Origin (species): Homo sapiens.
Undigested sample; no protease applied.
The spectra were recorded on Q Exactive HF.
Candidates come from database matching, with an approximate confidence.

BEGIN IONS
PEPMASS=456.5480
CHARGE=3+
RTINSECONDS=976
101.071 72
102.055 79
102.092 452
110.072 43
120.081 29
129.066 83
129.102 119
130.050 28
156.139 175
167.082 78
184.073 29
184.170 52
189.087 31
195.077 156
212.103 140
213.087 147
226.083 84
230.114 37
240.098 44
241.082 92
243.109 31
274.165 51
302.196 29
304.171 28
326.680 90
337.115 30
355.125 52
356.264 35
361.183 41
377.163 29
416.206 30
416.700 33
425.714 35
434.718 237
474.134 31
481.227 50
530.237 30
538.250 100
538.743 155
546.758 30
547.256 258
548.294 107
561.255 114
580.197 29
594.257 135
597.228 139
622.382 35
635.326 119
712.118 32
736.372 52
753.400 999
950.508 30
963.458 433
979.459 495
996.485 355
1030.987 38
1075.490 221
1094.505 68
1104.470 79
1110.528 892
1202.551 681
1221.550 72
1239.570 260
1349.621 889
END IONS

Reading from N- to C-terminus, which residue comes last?
Residue: phenylalanine (F).

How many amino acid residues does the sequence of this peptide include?
It has 11 residues.

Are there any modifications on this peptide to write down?
No.

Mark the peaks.
326.68 is y5²⁺ | 753.40 is y6 | 434.72 is y7²⁺ | 996.49 is y8 | 1110.53 is y9 | 1239.57 is y10 | 1202.55 is b10 | 548.29 is y4-NH3 | 635.33 is y5-NH3 | 736.37 is y6-NH3 | 425.71 is y7-H2O²⁺ | 979.46 is y8-NH3 | 546.76 is y9-H2O²⁺ | 547.26 is y9-NH3²⁺ | 1221.55 is y10-H2O | 240.10 is b2-H2O | 241.08 is b2-NH3 | 355.13 is b3-NH3 | 597.23 is b5-H2O | 101.07 is a1 | 230.11 is a2 | 189.09 is internal TS | 243.11 is internal NQ | 102.06 is imm(E) | 120.08 is imm(F)

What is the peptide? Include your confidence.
{"QENQDTSSRRF": 0.99}

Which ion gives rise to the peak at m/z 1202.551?
m/z 1202.551 is due to b10, that is, the first 10 residues (QENQDTSSRR), charge 1+.

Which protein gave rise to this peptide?
E3 ubiquitin-protein ligase TRIM38 (TRIM38, O00635), residues 320 to 330.